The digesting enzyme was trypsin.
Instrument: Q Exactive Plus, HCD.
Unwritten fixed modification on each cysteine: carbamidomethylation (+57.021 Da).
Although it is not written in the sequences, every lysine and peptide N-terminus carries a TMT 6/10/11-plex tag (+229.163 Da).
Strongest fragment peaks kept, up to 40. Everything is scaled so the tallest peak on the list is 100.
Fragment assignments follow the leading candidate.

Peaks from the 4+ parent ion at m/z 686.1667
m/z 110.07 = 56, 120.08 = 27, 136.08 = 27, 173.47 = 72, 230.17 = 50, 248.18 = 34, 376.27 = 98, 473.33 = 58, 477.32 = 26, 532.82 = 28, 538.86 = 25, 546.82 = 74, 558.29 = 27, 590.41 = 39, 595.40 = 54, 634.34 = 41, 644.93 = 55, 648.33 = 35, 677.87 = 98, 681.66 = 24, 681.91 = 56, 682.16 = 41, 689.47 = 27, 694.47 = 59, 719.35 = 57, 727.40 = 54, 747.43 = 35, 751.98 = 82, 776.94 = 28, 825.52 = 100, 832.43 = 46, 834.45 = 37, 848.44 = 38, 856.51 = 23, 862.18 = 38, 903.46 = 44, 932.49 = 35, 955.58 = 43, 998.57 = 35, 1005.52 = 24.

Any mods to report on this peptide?
No modifications to list.

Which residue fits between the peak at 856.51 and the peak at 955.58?
The gap equals 99.07 and corresponds to valine (V), which has a residue mass of 99.07.

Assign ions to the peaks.
110.07 immonium H, 120.08 immonium F, 230.17 tag ion, 376.27 y1, 538.86 y5²⁺, 546.82 b7²⁺, 595.40 y6²⁺, 644.93 y7²⁺, 677.87 b9²⁺, 681.66 parent-H2O⁴⁺, 681.91 parent-NH3⁴⁺, 682.16 parent-NH3⁴⁺ M+1, 694.47 y8²⁺, 727.40 b10²⁺, 751.98 y9²⁺, 776.94 b11²⁺, 825.52 y10²⁺, 856.51 b5, 955.58 b6

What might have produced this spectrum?
DRELLVHFDVVITELKK - 99%